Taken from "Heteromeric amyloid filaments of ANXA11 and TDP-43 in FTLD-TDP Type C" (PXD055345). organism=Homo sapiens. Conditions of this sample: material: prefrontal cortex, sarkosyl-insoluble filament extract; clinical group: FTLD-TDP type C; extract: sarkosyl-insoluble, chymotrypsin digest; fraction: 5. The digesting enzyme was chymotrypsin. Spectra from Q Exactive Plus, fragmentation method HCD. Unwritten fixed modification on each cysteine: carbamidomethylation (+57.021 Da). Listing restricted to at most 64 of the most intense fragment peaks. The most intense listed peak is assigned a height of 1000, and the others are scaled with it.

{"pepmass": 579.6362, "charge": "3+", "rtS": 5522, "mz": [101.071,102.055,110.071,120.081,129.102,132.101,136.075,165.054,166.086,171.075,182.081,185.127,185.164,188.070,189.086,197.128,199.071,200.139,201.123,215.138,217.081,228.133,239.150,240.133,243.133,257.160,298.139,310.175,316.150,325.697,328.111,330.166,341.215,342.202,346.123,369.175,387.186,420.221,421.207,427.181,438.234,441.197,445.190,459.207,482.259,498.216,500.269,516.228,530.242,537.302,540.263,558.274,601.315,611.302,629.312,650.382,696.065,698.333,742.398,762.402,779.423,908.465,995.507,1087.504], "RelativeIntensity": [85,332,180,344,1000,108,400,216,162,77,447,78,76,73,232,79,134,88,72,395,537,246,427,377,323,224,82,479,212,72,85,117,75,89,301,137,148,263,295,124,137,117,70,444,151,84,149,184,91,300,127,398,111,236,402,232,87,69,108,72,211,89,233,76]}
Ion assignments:
- 182.081: y_1 +Y
- 310.175: y_2 +K
- 438.234: y_3 +Q
- 537.302: y_4 +V
- 650.382: y_5 +L
- 325.697: y_5^2
- 779.423: y_6 +E
- 908.465: y_7 +E
- 995.507: y_8 +S
- 243.133: b_2 +LE
- 330.166: b_3 +S
- 459.207: b_4 +E
- 558.274: b_5 +V
- 629.312: b_6 +A
- 742.398: b_7 +I
- 1087.504: b_10 +SEE
- 420.221: y_3-18
- 421.207: y_3-17
- 762.402: y_6-17
- 441.197: b_4-18
- 540.263: b_5-18
- 611.302: b_6-18
- 215.138: a_2
- 601.315: a_6
- 185.127: int(AI)
- 189.086: int(ES-28)
- 199.071: int(ES-18)
- 200.139: int(VQ-28)
- 201.123: int(IS)
- 217.081: int(ES)
- 228.133: int(VQ)
- 257.160: int(QK)
- 298.139: int(SEV-18)
- 316.150: int(SEV)
- 328.111: int(ESE-18)
- 341.215: int(LVQ)
- 342.202: int(ELV)
- 346.123: int(ESE)
- 387.186: int(SEVA)
- 445.190: int(ESEV)
- 101.071: imm(Q)
- 102.055: imm(E)
- 136.075: imm(Y)
Plausible peptides: {"LESEVAISEELVQKY": "confident"}
PTMs: none | Chemical formula: C77H125N17O28 | Calculated mass: 1735.8880 Da | Explained intensity: 69% | Residues whose order the peaks leave open: L1-E2